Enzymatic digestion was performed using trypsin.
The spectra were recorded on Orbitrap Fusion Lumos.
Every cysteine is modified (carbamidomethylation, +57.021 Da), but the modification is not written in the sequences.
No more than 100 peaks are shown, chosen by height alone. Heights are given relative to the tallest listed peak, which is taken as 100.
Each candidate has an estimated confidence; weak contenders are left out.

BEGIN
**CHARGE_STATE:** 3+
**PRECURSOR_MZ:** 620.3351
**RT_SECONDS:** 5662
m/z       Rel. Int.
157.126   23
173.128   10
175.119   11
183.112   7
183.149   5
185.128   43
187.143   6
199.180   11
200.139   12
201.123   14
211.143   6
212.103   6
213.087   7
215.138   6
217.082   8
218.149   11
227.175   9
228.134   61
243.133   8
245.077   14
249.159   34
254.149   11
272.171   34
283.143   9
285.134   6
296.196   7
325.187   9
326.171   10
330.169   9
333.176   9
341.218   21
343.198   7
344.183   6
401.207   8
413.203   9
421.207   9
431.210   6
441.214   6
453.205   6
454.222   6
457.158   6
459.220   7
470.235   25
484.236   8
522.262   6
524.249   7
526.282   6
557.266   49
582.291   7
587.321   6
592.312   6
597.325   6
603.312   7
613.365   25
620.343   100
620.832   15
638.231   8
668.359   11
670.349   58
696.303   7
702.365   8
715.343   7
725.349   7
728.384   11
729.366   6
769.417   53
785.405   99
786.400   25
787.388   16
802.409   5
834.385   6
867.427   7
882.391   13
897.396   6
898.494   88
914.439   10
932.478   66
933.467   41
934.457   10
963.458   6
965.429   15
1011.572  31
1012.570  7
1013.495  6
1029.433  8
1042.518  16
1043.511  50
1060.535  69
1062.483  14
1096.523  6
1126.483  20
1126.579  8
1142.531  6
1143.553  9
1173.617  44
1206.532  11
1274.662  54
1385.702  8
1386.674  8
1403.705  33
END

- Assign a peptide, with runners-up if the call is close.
  IAASLETIQYVLSHDAK [99%]

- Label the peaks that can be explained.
  b2 = 185.128, TI-CO internal = 187.143, y2-H2O = 200.139, y2-NH3 = 201.123, TI internal = 215.138, y2 = 218.149, LE internal = 243.133, b4-H2O = 325.187, LET-H2O internal = 326.171, y3 = 333.176, b4 = 343.198, LET internal = 344.183, SLET internal = 431.210, y4-NH3 = 453.205, y4 = 470.235, y9-NH3++ = 522.262, y5 = 557.266, y10++ = 587.321, b7-H2O = 668.359, y6 = 670.349, y12++ = 702.365, y7 = 769.417, y14++ = 802.409, y8 = 932.478, y9-H2O = 1042.518, y9-NH3 = 1043.511, y9 = 1060.535, y10 = 1173.617, y11 = 1274.662, y12-H2O = 1385.702, y12-NH3 = 1386.674, y12 = 1403.705